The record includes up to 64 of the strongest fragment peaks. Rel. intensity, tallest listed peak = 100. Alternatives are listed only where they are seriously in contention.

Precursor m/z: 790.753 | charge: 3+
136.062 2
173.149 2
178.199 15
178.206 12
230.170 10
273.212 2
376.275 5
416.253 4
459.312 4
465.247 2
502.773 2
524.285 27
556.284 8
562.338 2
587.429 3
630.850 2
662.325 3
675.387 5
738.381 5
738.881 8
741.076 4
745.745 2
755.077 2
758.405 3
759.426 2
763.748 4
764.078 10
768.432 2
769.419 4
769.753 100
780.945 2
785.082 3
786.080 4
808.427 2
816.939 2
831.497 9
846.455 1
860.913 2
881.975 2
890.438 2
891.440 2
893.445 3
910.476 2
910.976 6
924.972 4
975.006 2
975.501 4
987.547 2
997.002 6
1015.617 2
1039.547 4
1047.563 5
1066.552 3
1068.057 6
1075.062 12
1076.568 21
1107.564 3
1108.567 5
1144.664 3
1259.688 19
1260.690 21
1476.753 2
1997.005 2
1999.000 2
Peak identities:
ion	m/z
y1	376.28
y7^2+	556.28
b1	587.43
b3	831.50
b3^2+	416.25
b5	1015.62
b6	1144.66
b7	1259.69
y2-CH4SO	459.31
y4-CH4SO	675.39
y7-CH4SO	1047.56
y7-CH4SO^2+	524.29
precursor-CH4SO^3+	769.42
precursor-NH3^3+	785.08
cleaved tag	230.17
b7 iso1	1260.69
Putative peptide: [TMT6plex]-K[TMT6plex]EDALEDTRDSEM[Oxidation]K[TMT6plex]
Estimated probability: 0.90
Theoretical neutral mass: 2369.2353 Da; Intensity explained: 31%; Bonds covered: 6 of 13; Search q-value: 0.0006; Protein match: Clusterin (Clu, Q06890); Location: 80-93; Taxon: Mus musculus; Measured neutral mass: 2369.237 Da; Stretches of unproven order: E2-D3, A4-L5, T8-M13

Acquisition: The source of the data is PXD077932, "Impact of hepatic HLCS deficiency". The sample is from Mus musculus. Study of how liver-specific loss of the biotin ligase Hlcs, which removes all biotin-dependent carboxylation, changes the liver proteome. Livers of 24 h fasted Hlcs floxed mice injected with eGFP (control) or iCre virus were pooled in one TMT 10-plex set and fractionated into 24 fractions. Conditions of this sample: run type: fraction series; material: liver; genotype: Hlcs floxed; time: 24 h fasted; tmt mix: eGFP-injected control and iCre-injected Hlcs liver knockout; fraction: 17. Protease for the digest: trypsin. Instrument: Orbitrap Fusion Lumos, HCD.